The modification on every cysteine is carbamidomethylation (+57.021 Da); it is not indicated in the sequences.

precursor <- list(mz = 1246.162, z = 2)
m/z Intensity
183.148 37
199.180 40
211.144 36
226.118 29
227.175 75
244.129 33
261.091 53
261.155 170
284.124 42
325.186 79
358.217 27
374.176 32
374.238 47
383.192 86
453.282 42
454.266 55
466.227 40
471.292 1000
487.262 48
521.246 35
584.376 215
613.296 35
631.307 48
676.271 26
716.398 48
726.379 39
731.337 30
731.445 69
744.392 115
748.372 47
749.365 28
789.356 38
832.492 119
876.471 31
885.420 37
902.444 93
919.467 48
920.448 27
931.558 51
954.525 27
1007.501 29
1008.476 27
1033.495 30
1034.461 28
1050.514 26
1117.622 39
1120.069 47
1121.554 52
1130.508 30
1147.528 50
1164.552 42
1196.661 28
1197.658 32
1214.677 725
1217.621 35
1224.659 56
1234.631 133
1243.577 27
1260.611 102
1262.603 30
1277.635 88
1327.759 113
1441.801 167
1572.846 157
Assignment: ILMEFNK(carb)MNLPGEVTFLPLNK
Reliability: very high
Mods: carbamylation on K7 | Elemental formula: C114H183N27O31S2 | Theoretical neutral mass: 2490.3015 Da | Cleavages seen: 16 of 20 | Protein match: Structural maintenance of chromosomes protein 3 (SMC3, Q9UQE7) | Residues: 572-592 | Species: Homo sapiens | Measured neutral mass: 2490.309 Da
What each peak is: LP-CO internal 183.148, a2 199.180, LP internal 211.144, b2 227.175, y2-NH3 244.129, ME internal 261.091, y2 261.155, PGE internal 284.124, NLP internal 325.186, b3 358.217, LME internal 374.176, y3 374.238, PGEV internal 383.192, y4-H2O 453.282, y4-NH3 454.266, y4 471.292, b4 487.262, LMEF internal 521.246, y5 584.376, PGEVTF internal 631.307, b6-NH3 731.337, y6 731.445, b6 748.372, y7 832.492, b7-NH3 902.444, b7 919.467, y8 931.558, b8 1050.514, y10 1117.622, b9-NH3 1147.528, b9 1164.552, y11-H2O 1196.661, y11-NH3 1197.658, y11 1214.677, b10-NH3 1260.611, b10 1277.635, y12 1327.759, y13 1441.801, y14 1572.846

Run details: Sample species: Homo sapiens. Conditions of this sample: strain: LoVo. Proteins were cut into peptides with trypsin. The spectra were recorded with HCD fragmentation.